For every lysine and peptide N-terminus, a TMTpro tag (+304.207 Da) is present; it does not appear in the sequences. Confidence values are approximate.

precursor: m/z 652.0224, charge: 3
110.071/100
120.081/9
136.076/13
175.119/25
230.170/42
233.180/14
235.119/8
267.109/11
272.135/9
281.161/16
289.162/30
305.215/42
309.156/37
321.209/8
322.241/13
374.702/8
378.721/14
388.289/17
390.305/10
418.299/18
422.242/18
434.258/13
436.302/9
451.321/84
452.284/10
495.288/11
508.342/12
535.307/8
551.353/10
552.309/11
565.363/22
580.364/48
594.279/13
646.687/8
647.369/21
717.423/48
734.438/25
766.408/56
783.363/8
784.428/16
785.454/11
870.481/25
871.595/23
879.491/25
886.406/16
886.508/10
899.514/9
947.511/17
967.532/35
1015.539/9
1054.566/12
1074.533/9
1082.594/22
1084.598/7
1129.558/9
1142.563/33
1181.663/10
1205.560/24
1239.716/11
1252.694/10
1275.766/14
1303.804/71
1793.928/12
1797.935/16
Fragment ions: y(1) at 451.321, y(2) at 580.364, y(3) at 717.423, y(5) at 947.511, b(1) at 495.288, b(2) at 552.309, b(4) at 766.408, b(5) at 879.491, immonium H at 110.071, whole tag at 305.215
Putative IDs:
- W[+3.9949]GVDLQTEHEK	0.90
Elemental formula: C74[13C]14H138N18[15N]4O27
Theoretical neutral mass: 1953.0453 Da
Mass error: +0.0 ppm
Share of listed intensity explained: 33%
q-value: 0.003
Observed mass: 1953.045 Da
Residues whose order the peaks leave open: V3-D4, T7-E8

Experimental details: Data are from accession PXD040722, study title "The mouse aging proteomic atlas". The biological source of the sample is Mus musculus. Sample conditions: strain: C57BL/6J; genotype: wild type; mixed in run: ages 6, 15, 24 and 30 months. Proteolytic enzyme: trypsin. The spectra were recorded on Orbitrap Fusion Lumos.